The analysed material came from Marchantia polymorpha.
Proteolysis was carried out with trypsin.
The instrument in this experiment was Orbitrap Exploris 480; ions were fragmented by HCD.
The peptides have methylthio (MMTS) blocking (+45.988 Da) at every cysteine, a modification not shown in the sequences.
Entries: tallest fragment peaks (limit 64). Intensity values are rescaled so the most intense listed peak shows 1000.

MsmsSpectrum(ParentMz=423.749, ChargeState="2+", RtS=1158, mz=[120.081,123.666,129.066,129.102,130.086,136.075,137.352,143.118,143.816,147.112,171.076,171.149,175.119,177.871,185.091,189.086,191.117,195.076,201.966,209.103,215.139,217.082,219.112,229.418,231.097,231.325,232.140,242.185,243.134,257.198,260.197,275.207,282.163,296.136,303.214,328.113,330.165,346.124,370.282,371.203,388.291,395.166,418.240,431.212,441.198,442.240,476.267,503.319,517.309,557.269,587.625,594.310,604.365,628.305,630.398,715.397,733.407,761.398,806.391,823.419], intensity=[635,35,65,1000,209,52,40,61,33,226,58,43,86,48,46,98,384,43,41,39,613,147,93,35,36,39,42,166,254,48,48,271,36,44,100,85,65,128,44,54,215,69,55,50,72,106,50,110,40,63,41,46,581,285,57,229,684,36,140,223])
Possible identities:
1) IETDLKK [0.99]
Modifications: none
Molecular formula: C37H67N9O13
Neutral mass: 845.483 Da
Order not shown by the fragments: none
Fragment matches: 147.112 -> y1, 275.207 -> y2, 388.291 -> y3, 503.319 -> y4, 604.365 -> y5, 733.407 -> y6, 243.134 -> b2, 129.102 -> y1-H2O, 130.086 -> y1-NH3, 257.198 -> y2-H2O, 370.282 -> y3-H2O, 715.397 -> y6-H2O, 441.198 -> b4-H2O, 215.139 -> a2, 328.113 -> internal ETD-H2O, 330.165 -> internal TDL, 346.124 -> internal ETD